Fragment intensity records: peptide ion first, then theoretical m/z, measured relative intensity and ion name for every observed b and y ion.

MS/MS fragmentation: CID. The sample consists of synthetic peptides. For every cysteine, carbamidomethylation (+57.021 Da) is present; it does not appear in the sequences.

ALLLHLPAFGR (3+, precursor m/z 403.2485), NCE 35
[185.128,10] = b2 | [274.681,4] = b5^2 | [298.213,2] = b3 | [331.223,1] = b6^2 | [379.209,4] = y3 | [455.767,9] = y8^2
[512.309,100] = y9^2 | [547.299,4] = y5 | [548.355,2] = b5 | [568.851,2] = y10^2 | [661.440,2] = b6

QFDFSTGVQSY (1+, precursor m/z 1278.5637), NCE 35
[391.161,3] = b3 | [397.172,2] = y3 | [496.240,2] = y4 | [538.230,1] = b4 | [553.262,2] = y5 | [625.262,5] = b5
[654.309,16] = y6 | [726.309,17] = b6 | [783.331,11] = b7 | [882.399,100] = b8 | [1010.458,46] = b9 | [1097.490,67] = b10

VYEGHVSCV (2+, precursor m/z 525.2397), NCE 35
[263.139,35] = b2 | [278.117,18] = y2 | [329.652,3] = y6^2 | [343.169,6] = b6^2 | [365.149,11] = y3 | [386.685,2] = b7^2
[392.182,9] = b3 | [394.174,2] = y7^2 | [449.203,8] = b4 | [464.217,7] = y4 | [466.700,74] = b8^2 | [475.705,30] = y8^2
[586.262,10] = b5 | [601.276,4] = y5 | [658.298,24] = y6 | [685.330,22] = b6 | [772.362,27] = b7 | [787.340,100] = y7
[932.393,22] = b8 | [950.404,13] = y8

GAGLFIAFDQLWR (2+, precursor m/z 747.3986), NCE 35
[299.171,2] = b4 | [361.198,15] = y2 | [446.240,20] = b5 | [474.282,7] = y3 | [524.782,2] = y8^2 | [559.324,23] = b6
[598.317,2] = y9^2 | [602.341,18] = y4 | [630.361,15] = b7 | [654.859,1] = y10^2 | [683.369,3] = y11^2 | [717.368,23] = y5
[718.888,18] = y12^2 | [777.429,7] = b8 | [864.436,47] = y6 | [892.456,9] = b9 | [935.473,100] = y7 | [1020.515,5] = b10
[1048.557,52] = y8 | [1133.599,13] = b11 | [1319.678,7] = b12

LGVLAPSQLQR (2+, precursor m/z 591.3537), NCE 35
[270.181,11] = b3 | [303.178,2] = y2 | [364.706,6] = y6^2 | [383.265,8] = b4 | [400.225,2] = y7^2 | [416.262,2] = y3
[454.302,45] = b5 | [456.767,4] = y8^2 | [506.301,4] = y9^2 | [551.355,1] = b6 | [631.352,2] = y5 | [728.405,100] = y6
[766.446,1] = b8 | [799.442,37] = y7 | [879.530,2] = b9 | [912.526,12] = y8 | [1007.588,3] = b10

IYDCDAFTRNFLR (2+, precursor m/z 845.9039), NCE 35
[277.155,4] = b2 | [288.203,1] = y2 | [392.182,1] = b3 | [435.271,2] = y3 | [477.269,1] = y7^2 | [512.788,67] = y8^2
[549.314,6] = y4 | [570.301,8] = y9^2 | [571.750,1] = b9^2 | [628.772,4] = b10^2 | [650.317,100] = y10^2 | [667.239,4] = b5
[702.306,2] = b11^2 | [705.415,2] = y5 | [707.830,10] = y11^2 | [738.276,1] = b6 | [758.848,1] = b12^2 | [789.362,16] = y12^2
[806.463,4] = y6 | [953.532,2] = y7 | [1024.569,5] = y8 | [1142.494,2] = b9 | [1256.536,2] = b10 | [1403.605,3] = b11
[1516.689,8] = b12

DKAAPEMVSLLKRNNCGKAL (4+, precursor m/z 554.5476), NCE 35
[203.139,1] = y2 | [244.129,3] = b2 | [315.166,3] = b3 | [372.173,1] = b7^2 | [386.203,4] = b4 | [388.255,1] = y4
[429.584,2] = y11^3 | [458.594,8] = y12^3 | [465.223,3] = b9^2 | [466.740,2] = y8^2 | [491.617,5] = y13^3 | [521.766,15] = b10^2
[530.788,13] = y9^2 | [535.297,4] = y14^3 | [548.286,6] = y5 | [578.308,2] = b11^2 | [587.330,12] = y10^2 | [609.978,1] = b16^3
[610.662,100] = y16^3 | [612.299,8] = b6 | [628.985,3] = b17^3 | [634.341,36] = y17^3 | [643.872,5] = y11^2 | [658.020,48] = y18^3
[662.329,2] = y6 | [671.684,9] = b18^3 | [687.388,28] = y12^2 | [695.363,11] = b19^3 | [736.922,10] = y13^2 | [743.339,6] = b7
[802.442,8] = y14^2 | [842.408,2] = b8 | [866.964,3] = y15^2 | [915.490,11] = y16^2 | [929.440,2] = b9

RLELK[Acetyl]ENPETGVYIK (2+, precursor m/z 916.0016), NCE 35
[260.197,1] = y2 | [399.235,11] = b3 | [405.224,3] = y7^2 | [423.260,27] = y3 | [453.750,3] = y8^2 | [510.772,5] = y9^2
[512.319,10] = b4 | [522.329,5] = y4 | [575.293,3] = y10^2 | [576.306,6] = b9^2 | [579.350,14] = y5 | [626.830,12] = b10^2
[655.341,23] = b11^2 | [660.346,3] = y11^2 | [680.398,31] = y6 | [682.425,21] = b5 | [704.875,28] = b12^2 | [716.888,3] = y12^2
[786.407,22] = b13^2 | [809.440,7] = y7 | [811.467,45] = b6 | [842.949,21] = b14^2 | [906.493,100] = y8 | [925.510,80] = b7
[1020.536,22] = y9 | [1022.563,6] = b8 | [1149.579,6] = y10 | [1151.605,65] = b9 | [1252.653,25] = b10 | [1309.675,30] = b11
[1319.684,4] = y11 | [1408.743,80] = b12 | [1432.768,5] = y12 | [1561.811,2] = y13 | [1571.806,59] = b13 | [1674.895,2] = y14
[1684.891,34] = b14

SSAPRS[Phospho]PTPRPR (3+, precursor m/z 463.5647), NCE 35
[175.071,5] = b2 | [214.640,1] = y3^2 | [246.108,2] = b3 | [250.135,1] = b5^2 | [263.166,16] = y4^2 | [272.172,7] = y2
[313.690,2] = y5^2 | [343.161,1] = b4 | [362.217,100] = y6^2 | [382.160,9] = b7^2 | [428.273,5] = y3 | [432.684,5] = b8^2
[445.716,33] = y7^2 | [481.211,12] = b9^2 | [499.262,5] = b5 | [523.766,5] = y8^2 | [525.326,6] = y4 | [559.261,10] = b10^2
[572.293,14] = y9^2 | [607.811,8] = y10^2 | [651.327,1] = y11^2 | [666.261,19] = b6

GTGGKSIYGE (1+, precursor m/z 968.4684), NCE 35
[401.214,14] = b5 | [488.246,6] = b6 | [601.330,72] = b7 | [696.356,8] = y6 | [753.378,12] = y7 | [764.394,100] = b8
[810.399,29] = y8 | [821.415,93] = b9 | [911.447,2] = y9

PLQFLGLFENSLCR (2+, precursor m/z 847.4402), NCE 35
[335.150,6] = y2 | [339.203,22] = b3 | [448.234,5] = y3 | [486.271,15] = b4 | [535.266,10] = y4 | [599.355,23] = b5
[649.309,22] = y5 | [656.377,13] = b6 | [678.342,2] = y11^2 | [742.372,12] = y12^2 | [769.461,21] = b7 | [778.351,34] = y6
[798.914,3] = y13^2 | [916.529,13] = b8 | [925.420,61] = y7 | [1038.504,20] = y8 | [1045.572,9] = b9 | [1095.525,100] = y9
[1159.615,4] = b10 | [1208.609,23] = y10 | [1246.647,3] = b11 | [1355.678,20] = y11 | [1359.731,2] = b12 | [1483.736,4] = y12
[1519.761,3] = b13

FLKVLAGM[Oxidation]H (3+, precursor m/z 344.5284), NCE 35
[156.077,11] = y1 | [180.570,3] = y3^2 | [216.089,30] = y4^2 | [244.665,2] = b4^2 | [261.160,21] = b2 | [272.631,16] = y5^2
[301.207,43] = b5^2 | [303.112,3] = y2 | [322.165,7] = y6^2 | [336.726,30] = b6^2 | [360.134,56] = y3 | [386.213,100] = y7^2
[389.255,8] = b3 | [431.171,92] = y4 | [438.754,3] = b8^2 | [442.755,48] = y8^2 | [488.323,25] = b4 | [544.255,3] = y5
[601.407,15] = b5 | [643.323,3] = y6

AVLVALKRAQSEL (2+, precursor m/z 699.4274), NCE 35
[284.197,40] = b3 | [348.177,4] = y3 | [352.190,1] = y6^2 | [383.265,19] = b4 | [416.238,3] = y7^2 | [426.295,10] = b8^2
[454.302,27] = b5 | [461.813,1] = b9^2 | [472.780,5] = y8^2 | [476.235,2] = y4 | [508.298,26] = y9^2 | [525.843,11] = b10^2
[547.272,4] = y5 | [557.833,57] = y10^2 | [567.386,19] = b6 | [569.359,8] = b11^2 | [614.375,93] = y11^2 | [633.880,41] = b12^2
[663.909,12] = y12^2 | [703.373,6] = y6 | [831.468,71] = y7 | [851.583,24] = b8 | [922.620,15] = b9 | [944.552,66] = y8
[1015.589,100] = y9 | [1050.678,12] = b10 | [1114.658,28] = y10 | [1137.710,3] = b11 | [1227.742,9] = y11